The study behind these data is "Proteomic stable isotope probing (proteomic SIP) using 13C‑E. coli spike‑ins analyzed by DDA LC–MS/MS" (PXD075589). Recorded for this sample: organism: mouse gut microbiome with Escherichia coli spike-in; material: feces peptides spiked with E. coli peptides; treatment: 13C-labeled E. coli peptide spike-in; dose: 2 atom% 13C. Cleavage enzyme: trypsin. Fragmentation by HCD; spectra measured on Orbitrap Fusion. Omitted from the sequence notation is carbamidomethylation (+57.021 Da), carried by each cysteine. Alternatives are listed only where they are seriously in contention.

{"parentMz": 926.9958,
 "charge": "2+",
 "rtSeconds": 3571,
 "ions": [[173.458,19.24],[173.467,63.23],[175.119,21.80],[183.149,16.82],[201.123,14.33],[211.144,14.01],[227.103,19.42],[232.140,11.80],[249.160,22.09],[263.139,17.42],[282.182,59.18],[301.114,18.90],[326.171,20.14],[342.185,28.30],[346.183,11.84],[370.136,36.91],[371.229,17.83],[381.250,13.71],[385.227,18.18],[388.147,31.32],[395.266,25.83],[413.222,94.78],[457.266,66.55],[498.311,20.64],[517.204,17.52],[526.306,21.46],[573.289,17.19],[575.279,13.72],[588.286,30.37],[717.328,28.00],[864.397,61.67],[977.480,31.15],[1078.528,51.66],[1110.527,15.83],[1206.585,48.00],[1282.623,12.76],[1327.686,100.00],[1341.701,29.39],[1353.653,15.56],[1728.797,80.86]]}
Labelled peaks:
int PIA	282.182
b3	342.185
a4	385.227
int PIAI	395.266
b4	413.222
a5	498.311
b5	526.306
y5	575.279
y13	1327.686
Candidates, best first:
1. MPIAIPAGVTVEVAENNK (weak, 60%)
Measured neutral mass: 1851.977 Da